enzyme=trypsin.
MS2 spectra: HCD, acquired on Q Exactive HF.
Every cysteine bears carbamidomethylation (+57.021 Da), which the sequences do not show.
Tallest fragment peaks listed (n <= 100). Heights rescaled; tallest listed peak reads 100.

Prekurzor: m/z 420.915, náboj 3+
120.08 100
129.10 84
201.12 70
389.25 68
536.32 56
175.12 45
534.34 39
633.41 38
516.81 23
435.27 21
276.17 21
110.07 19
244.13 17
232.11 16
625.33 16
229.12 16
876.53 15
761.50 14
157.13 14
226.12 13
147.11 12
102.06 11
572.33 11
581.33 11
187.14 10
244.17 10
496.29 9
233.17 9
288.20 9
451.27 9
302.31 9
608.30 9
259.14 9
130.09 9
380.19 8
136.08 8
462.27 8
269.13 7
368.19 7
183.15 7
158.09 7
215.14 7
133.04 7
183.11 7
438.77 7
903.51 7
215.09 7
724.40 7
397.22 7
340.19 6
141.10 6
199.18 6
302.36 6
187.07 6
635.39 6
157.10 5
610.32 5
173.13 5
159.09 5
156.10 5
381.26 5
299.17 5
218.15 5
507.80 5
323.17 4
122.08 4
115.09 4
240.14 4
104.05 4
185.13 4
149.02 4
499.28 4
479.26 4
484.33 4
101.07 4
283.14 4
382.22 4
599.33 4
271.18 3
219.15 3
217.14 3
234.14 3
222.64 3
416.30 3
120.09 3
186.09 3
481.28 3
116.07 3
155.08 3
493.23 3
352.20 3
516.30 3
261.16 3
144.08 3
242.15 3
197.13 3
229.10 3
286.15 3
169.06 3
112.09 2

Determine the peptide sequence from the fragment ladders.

The precursor m/z of 420.915 at charge 3+ translates to a neutral mass of 1259.723 Da.

Series: y; read from: C-terminus; start: water plus a proton (19.018):
y1 175.12: +156.10 = R
y2 288.20: +113.08 = L/I
y3 435.27: +147.07 = F
y4 534.34: +99.07 = V
y5 633.41: +99.07 = V
y6 761.50: +128.09 = K
y7 876.53: +115.03 = D
Step from the last y ion to MH+: 384.20 = an unresolved gap

Partial sequence: <384.20>DKVVFLR. L is written for L/I.

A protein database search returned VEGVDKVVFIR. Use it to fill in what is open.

- VEGV: calculated 384.201, observed 384.20
Its calculated mass is 1259.724 Da, and the precursor gives 1259.723.

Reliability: 0.99
Peaks accounted for:
102.06 → imm(E)
112.09 → imm(R-NH3)
120.08 → imm(F)
158.09 → y1-NH3
175.12 → y1
201.12 → a2
229.12 → b2
271.18 → y2-NH3
288.20 → y2
381.26 → y6 2+
435.27 → y3
438.77 → y7 2+
516.81 → y9 2+
534.34 → y4
572.33 → y10-H2O 2+
581.33 → y10 2+
610.32 → b6-H2O
633.41 → y5
761.50 → y6
876.53 → y7